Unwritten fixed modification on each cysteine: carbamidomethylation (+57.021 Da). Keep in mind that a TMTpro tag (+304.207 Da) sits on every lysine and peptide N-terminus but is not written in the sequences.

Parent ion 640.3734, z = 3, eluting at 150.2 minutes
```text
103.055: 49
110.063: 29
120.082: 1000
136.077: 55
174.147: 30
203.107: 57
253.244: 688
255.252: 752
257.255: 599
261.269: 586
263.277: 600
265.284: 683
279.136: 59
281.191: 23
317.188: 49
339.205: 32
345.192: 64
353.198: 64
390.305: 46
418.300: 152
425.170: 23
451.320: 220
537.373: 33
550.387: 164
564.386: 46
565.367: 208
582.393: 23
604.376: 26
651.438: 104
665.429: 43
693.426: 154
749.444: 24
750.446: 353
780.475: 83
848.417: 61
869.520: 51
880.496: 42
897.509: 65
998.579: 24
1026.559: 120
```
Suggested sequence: LFQGFELETVK
Conf.: confident, 99%
Protein: Asparagine synthetase [glutamine-hydrolyzing] (ASNS, P19891)
Residues: 222-232
Observed mass: 1918.098 Da
Residues whose order the peaks leave open: none
Fragment assignments:
```text
103.055: 49 <unknown>
110.063: 29 <unknown>
120.082: 1000 <imm. F>
136.077: 55 <unknown>
174.147: 30 <unknown>
203.107: 57 <unknown>
253.244: 688 <unknown>
255.252: 752 <unknown>
257.255: 599 <unknown>
261.269: 586 <unknown>
263.277: 600 <unknown>
265.284: 683 <unknown>
279.136: 59 <unknown>
281.191: 23 <unknown>
317.188: 49 <unknown>
339.205: 32 <unknown>
345.192: 64 <unknown>
353.198: 64 <unknown>
390.305: 46 <a1>
418.300: 152 <b1>
425.170: 23 <unknown>
451.320: 220 <y1>
537.373: 33 <a2>
550.387: 164 <y2>
564.386: 46 <unknown>
565.367: 208 <b2>
582.393: 23 <unknown>
604.376: 26 <unknown>
651.438: 104 <y3>
665.429: 43 <a3>
693.426: 154 <b3>
749.444: 24 <unknown>
750.446: 353 <b4>
780.475: 83 <y4>
848.417: 61 <unknown>
869.520: 51 <a5>
880.496: 42 <b5-NH3>
897.509: 65 <b5>
998.579: 24 <unknown>
1026.559: 120 <b6>
```

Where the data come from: The sample analysed here came from Cricetulus griseus. The peptides result from digestion with trypsin. MS instrument: timsTOF Pro.